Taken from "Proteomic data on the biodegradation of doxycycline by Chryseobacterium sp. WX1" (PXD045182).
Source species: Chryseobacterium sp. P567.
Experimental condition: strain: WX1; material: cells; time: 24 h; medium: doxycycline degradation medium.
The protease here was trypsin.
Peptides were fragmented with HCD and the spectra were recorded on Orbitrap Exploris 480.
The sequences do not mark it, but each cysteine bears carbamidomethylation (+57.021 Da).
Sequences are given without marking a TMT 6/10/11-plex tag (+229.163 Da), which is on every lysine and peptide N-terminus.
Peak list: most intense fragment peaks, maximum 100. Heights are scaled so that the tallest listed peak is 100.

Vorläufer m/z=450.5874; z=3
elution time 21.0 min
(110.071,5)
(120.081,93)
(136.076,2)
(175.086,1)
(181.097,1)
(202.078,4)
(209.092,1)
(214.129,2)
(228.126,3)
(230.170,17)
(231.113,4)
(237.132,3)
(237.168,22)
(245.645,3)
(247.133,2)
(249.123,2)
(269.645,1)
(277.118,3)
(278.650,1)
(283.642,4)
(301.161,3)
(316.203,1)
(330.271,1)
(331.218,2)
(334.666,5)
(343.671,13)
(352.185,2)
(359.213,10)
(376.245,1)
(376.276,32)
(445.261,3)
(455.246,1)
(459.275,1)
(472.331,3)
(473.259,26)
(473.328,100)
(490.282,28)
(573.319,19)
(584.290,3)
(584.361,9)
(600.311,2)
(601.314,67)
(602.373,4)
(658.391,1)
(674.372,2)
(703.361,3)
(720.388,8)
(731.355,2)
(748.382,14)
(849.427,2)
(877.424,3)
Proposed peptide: ENQFEPK
Est. probability: 99%
Other candidates: nothing close
Monoisotopic mass: 1348.7393 Da | Mass error: +0.8 ppm | Bonds covered: 6 of 6 | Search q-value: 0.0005 | Precursor neutral mass: 1348.740 Da
Annotation: [(120.081, "imm. F"), (230.170, "intact tag"), (237.168, "y2++"), (249.123, "int. FE-CO"), (277.118, "int. FE"), (331.218, "a1"), (359.213, "b1"), (376.276, "y1"), (445.261, "a2"), (455.246, "b2-H2O"), (473.259, "b2"), (473.328, "y2"), (573.319, "a3"), (584.290, "b3-NH3"), (584.361, "y3-H2O"), (601.314, "b3"), (602.373, "y3"), (720.388, "a4"), (731.355, "b4-NH3"), (748.382, "b4"), (849.427, "a5"), (877.424, "b5")]